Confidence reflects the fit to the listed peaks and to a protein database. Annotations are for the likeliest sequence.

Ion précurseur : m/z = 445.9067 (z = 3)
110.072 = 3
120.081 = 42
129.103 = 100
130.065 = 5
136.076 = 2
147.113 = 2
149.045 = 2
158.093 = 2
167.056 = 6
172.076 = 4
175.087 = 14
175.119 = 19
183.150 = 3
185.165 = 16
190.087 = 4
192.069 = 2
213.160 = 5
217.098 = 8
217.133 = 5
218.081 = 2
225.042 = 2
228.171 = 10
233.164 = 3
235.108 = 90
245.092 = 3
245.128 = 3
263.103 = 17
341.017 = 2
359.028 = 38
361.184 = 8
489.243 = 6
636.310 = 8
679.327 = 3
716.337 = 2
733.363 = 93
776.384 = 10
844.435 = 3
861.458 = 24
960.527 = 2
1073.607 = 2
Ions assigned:
175.119 y1 +R
361.184 y3 +AD
489.243 y4 +Q
636.310 y5 +F
733.363 y6 +P
861.458 y7 +K
960.527 y8 +V
1073.607 y9 +I
263.103 b2 +DF
158.093 y1-NH3
716.337 y6-NH3
844.435 y7-NH3
245.092 b2-H2O
235.108 a2
185.165 int. IV-CO
213.160 int. IV
217.133 int. PF-CO
228.171 int. VK
245.128 int. PF
120.081 imm. F
Best match: DFIVKPFQADR 99%
Modified residues: none; Calculated mass: 1334.6983 Da; Explained intensity: 62%; Cleavages seen: 8 of 10; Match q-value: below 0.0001; Protein match: Chemotaxis protein CheY (cheY, P24072); Species: Bacillus subtilis

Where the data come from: The sample analysed here came from Bacillus subtilis subsp. subtilis str. 168. Digestion protease: trypsin. The measurements were made on Q Exactive.